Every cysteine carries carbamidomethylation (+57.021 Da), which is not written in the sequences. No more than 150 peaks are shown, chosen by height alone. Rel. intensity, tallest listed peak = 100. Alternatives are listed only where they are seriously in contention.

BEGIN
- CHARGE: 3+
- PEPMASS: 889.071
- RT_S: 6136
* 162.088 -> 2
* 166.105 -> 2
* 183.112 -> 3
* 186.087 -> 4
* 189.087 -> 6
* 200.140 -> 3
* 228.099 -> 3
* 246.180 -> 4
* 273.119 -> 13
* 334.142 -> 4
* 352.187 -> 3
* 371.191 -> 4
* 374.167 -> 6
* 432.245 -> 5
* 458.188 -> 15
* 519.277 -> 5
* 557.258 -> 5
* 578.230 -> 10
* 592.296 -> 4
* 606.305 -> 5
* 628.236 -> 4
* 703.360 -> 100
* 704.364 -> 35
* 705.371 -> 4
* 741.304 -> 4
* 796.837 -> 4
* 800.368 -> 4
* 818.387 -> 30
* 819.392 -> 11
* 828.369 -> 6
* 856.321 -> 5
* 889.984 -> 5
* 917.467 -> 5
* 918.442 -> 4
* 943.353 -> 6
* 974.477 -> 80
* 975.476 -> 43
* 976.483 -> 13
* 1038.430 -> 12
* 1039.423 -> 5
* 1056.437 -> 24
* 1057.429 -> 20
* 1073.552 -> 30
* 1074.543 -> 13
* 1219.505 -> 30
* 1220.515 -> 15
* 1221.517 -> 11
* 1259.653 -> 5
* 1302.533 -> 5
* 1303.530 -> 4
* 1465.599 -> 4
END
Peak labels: 186.087 = int(GQ), 189.087 = int(TS), 246.180 = y2, 273.119 = int(SGQ), 352.187 = y7++, 371.191 = int(VGVD), 374.167 = int(TSGQ), 432.245 = y4, 458.188 = int(PSSGE), 519.277 = y5, 557.258 = int(PSSGEV), 578.230 = b6, 592.296 = y12-H2O++, 606.305 = y6, 628.236 = int(PHDYD), 703.360 = y7, 704.364 = y7 isotope, 705.371 = y7 2nd isotope, 741.304 = b7, 796.837 = b15++, 800.368 = y8-H2O, 818.387 = y8, 819.392 = y8 isotope, 856.321 = b8, 917.467 = y9, 943.353 = b9, 974.477 = y10, 975.476 = y10 isotope, 976.483 = y10 2nd isotope, 1038.430 = b10-H2O, 1056.437 = b10, 1073.552 = y11, 1219.505 = b11, 1220.515 = b11 isotope, 1221.517 = b11 2nd isotope, 1302.533 = b12-H2O, 1303.530 = b12-H2O isotope
Best match: GGNPHDYDSLYTSGQVGVDPSSGEVK (99%)
Calculated mass: 2664.1940 Da
Share of listed intensity explained: 88%
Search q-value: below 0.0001
From protein: Quinoprotein ethanol dehydrogenase (exaA, Q9Z4J7)
Residues: 313-338
Residues the ladder does not order: G1-D6, T12-Q15, G23-E24, V25-K26

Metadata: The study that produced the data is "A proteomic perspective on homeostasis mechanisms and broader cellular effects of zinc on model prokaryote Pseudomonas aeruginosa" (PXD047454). Organism of origin: Pseudomonas aeruginosa PAO1. Sample conditions: material: cells; medium: M9 minimal medium; time: 16 h (mid-log phase). Peptides were produced with trypsin as the protease. Instrument | Q Exactive.